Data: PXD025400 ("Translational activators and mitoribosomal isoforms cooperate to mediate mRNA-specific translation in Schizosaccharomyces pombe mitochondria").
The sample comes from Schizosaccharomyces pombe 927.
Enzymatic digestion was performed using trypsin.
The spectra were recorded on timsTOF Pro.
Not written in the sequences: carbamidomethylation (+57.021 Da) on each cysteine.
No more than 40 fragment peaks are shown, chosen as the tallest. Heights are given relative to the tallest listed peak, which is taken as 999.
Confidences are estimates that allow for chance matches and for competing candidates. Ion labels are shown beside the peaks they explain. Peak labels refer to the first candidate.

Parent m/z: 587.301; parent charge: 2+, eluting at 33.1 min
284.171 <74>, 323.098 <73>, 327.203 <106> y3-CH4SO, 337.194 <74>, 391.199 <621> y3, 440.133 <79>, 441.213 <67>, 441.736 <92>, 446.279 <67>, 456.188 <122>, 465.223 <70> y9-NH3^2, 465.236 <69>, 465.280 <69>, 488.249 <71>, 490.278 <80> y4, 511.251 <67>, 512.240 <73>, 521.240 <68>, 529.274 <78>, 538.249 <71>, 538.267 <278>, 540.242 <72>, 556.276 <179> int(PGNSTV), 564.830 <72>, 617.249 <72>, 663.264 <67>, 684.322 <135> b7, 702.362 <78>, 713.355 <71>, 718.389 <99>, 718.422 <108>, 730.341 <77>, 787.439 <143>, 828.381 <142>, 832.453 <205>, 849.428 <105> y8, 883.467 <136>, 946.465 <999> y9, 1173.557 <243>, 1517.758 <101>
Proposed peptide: LNPGNSTVPM(ox)K (0.90)
Molecular formula: C49H84N14O17S
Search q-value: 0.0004
Measured neutral mass: 1172.587 Da
Order not shown by the fragments: L1-N2, G4-T7, P9-K11